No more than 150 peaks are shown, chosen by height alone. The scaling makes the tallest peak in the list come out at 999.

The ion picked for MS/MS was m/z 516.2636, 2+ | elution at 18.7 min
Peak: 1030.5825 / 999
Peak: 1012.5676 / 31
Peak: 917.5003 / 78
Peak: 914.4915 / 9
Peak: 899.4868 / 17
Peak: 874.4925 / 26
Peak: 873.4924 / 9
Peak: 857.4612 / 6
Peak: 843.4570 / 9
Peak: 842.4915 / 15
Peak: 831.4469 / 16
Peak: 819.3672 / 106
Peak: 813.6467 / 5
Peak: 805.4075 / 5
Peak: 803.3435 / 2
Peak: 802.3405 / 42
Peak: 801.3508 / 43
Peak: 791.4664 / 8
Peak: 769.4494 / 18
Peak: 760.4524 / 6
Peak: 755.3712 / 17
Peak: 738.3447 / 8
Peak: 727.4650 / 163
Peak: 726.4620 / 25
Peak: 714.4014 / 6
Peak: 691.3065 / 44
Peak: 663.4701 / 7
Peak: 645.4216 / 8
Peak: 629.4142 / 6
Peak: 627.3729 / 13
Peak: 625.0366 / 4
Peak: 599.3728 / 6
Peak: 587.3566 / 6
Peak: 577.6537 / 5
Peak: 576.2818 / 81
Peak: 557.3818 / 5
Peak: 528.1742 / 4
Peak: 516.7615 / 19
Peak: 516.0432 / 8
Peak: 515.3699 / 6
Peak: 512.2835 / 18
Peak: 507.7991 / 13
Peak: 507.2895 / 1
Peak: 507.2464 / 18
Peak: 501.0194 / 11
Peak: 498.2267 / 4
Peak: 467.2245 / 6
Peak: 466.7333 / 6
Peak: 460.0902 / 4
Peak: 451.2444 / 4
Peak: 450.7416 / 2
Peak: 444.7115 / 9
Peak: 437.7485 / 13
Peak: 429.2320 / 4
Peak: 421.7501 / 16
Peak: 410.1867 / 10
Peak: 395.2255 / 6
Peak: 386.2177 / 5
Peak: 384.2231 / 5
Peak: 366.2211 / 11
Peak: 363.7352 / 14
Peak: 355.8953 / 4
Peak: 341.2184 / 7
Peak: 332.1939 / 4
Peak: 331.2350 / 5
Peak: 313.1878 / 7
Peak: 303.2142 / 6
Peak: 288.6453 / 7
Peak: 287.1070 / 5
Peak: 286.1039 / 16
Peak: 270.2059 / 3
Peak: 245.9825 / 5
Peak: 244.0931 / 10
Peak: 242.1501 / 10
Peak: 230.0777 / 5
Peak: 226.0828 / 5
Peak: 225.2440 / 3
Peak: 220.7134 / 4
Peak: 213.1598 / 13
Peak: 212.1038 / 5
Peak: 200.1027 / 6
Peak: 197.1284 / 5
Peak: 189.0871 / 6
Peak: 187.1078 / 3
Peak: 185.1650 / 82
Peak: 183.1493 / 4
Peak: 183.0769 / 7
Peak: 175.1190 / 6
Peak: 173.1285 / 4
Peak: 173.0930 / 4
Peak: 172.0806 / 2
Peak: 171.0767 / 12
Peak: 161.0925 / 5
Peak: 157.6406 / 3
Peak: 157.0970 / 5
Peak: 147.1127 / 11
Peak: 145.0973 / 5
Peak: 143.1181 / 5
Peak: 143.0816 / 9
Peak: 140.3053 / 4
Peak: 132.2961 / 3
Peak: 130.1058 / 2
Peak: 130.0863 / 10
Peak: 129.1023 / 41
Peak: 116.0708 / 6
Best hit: VIQDPM[+15.9949]GQK
Certainty: very strong
Alternatives: none
Mods: oxidation on M6; Molecular formula: C43H74N12O15S; Explained intensity: 22%; Backbone bonds with an ion: 6 of 8; From protein: Filamin-A (FLNA, P21333); Location: 419-427; Precursor neutral mass: 1030.513 Da
Labelled peaks: y1 = 147.1127, y3 = 332.1939, y5 = 576.2818, y5 2+ = 288.6453, y6 = 691.3065, y7 = 819.3672, y7 2+ = 410.1867, y8 2+ = 466.7333, b2 = 213.1598, b3 = 341.2184, y1-H2O = 129.1023, y1-NH3 = 130.0863, y5-CH4SO = 512.2835, y7-CH4SO = 755.3712, y7-H2O = 801.3508, y7-NH3 = 802.3405, a2 = 185.1650, y1-H2O iso1 = 130.1058, y7-NH3 iso1 = 803.3435

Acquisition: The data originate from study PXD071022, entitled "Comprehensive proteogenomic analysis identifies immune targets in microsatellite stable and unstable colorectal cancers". Material from Homo sapiens was analysed. Experimental condition: material: primary tumor tissue (colon); clinical group: gastrointestinal stromal tumor; extract: HLA class I peptides (W6/32 immunoprecipitation). Take into account that no protease digestion was applied to these peptides. Acquisition was done on Orbitrap Ascend.